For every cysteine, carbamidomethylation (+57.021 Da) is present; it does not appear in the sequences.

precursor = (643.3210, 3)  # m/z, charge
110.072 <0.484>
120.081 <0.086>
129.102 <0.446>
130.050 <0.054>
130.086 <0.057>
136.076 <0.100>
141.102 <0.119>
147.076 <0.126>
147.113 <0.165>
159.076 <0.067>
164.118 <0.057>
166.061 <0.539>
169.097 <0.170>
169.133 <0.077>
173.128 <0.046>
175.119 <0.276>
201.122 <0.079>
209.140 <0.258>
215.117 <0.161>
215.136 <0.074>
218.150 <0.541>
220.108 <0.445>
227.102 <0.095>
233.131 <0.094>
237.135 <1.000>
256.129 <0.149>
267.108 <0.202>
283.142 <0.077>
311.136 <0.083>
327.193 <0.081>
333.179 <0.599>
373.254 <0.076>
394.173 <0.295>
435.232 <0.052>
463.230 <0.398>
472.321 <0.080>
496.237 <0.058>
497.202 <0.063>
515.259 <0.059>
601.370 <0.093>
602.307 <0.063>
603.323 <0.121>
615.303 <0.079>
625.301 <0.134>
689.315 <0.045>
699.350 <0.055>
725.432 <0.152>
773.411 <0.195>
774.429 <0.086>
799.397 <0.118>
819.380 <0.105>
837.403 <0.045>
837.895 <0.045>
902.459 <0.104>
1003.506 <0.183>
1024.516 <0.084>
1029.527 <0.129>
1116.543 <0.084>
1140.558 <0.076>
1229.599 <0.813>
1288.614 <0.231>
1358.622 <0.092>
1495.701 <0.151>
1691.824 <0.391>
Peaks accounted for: 110.07: imm(H) | 175.12: y1 | 209.14: a2 | 227.10: int(EP) | 237.14: b2 | 267.11: int(HE) | 373.25: y3 | 463.23: b8++ | 472.32: y4 | 601.37: y5 | 615.30: y11++ | 699.35: b6 | 773.41: y7 | 837.40: y15-H2O++ | 837.90: y15-NH3++ | 902.46: y8 | 1003.51: y9 | 1229.60: y11 | 1495.70: y13 | 1691.82: y15
Peptide call: VHPVHEPETEGDEVVVR
Probability: 0.99
Next best: nothing close
PTMs: none
Theoretical neutral mass: 1926.9436 Da
Mass error: -1.2 ppm
Matched intensity: 43%
Bond coverage: 10 of 16
Residues whose order the peaks leave open: V1-H2, P3-V4, H5-E6, P7-E8, G11-D12

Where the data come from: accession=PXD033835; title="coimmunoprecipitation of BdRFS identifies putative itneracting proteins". The sample was taken from Brachypodium distachyon. Conditions of this sample: material: leaf; health: healthy; extract: co-immunoprecipitation eluate, in-gel trypsin digest. The peptides result from digestion with trypsin. Note that the instrument was Q Exactive HF. Fragment m/z values are singly charged equivalents where a charge could be assigned, and as recorded otherwise.